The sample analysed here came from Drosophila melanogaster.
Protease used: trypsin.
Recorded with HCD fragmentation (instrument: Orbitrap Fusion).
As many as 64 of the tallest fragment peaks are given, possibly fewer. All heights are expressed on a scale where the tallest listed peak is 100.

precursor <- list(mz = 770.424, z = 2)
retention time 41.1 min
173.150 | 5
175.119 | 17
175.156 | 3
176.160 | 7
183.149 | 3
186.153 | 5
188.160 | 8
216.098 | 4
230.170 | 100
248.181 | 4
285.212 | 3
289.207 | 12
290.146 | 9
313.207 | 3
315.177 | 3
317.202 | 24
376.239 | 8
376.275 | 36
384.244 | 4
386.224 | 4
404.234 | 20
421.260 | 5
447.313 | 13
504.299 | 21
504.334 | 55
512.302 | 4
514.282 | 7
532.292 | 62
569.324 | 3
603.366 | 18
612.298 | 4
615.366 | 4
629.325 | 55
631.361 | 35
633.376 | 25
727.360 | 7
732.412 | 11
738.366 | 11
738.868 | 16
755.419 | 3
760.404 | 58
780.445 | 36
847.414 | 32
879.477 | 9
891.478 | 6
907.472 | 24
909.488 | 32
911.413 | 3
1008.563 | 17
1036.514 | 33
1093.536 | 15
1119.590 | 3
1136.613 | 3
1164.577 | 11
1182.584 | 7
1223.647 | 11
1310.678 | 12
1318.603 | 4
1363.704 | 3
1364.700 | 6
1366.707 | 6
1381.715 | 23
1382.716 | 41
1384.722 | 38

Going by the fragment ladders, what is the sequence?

The uncharged mass of the precursor at m/z 770.424 (2+) is 1538.833 Da.

The y ions, taken from the C-terminus, build up from water plus a proton (19.018):
y1 376.275: +357.257 = K(+229.16)
y2 447.313: +71.038 = A
y3 504.334: +57.021 = G
y4 633.376: +129.042 = E
y5 780.445: +147.069 = F
y6 909.488: +129.043 = E
y7 1008.563: +99.075 = V
y8 1136.613: +128.050 = Q
y9 1223.647: +87.034 = S
Last y ion to MH+: 316.19 = S with the terminal +229.16

The b-ion series, read from the N-terminus, with a start of 1.007 (one proton):
b1 317.202: +316.195 = S with the terminal +229.16
b2 404.234: +87.032 = S
b3 532.292: +128.058 = Q
b4 631.361: +99.069 = V
b5 760.404: +129.043 = E
b6 907.472: +147.068 = F
b7 1036.514: +129.042 = E
b8 1093.536: +57.022 = G
b9 1164.577: +71.041 = A
Difference between MH+ less water and the last b ion: 357.25 = K(+229.16)

Result: (tmt)-SSQVEFEGAK(tmt), 1538.835 Da (calculated).

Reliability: almost certain, 99%
Fragment ions: 216.098 [internal SQ] | 230.170 [cleaved tag] | 289.207 [a1] | 317.202 [b1] | 376.239 [a2] | 376.275 [y1] | 386.224 [b2-H2O] | 404.234 [b2] | 447.313 [y2] | 504.299 [a3] | 504.334 [y3] | 514.282 [b3-H2O] | 532.292 [b3] | 603.366 [a4] | 615.366 [y4-H2O] | 631.361 [b4] | 633.376 [y4] | 732.412 [a5] | 760.404 [b5] | 780.445 [y5] | 879.477 [a6] | 891.478 [y6-H2O] | 907.472 [b6] | 909.488 [y6] | 1008.563 [y7] | 1036.514 [b7] | 1093.536 [b8] | 1119.590 [y8-NH3] | 1136.613 [y8] | 1164.577 [b9] | 1223.647 [y9]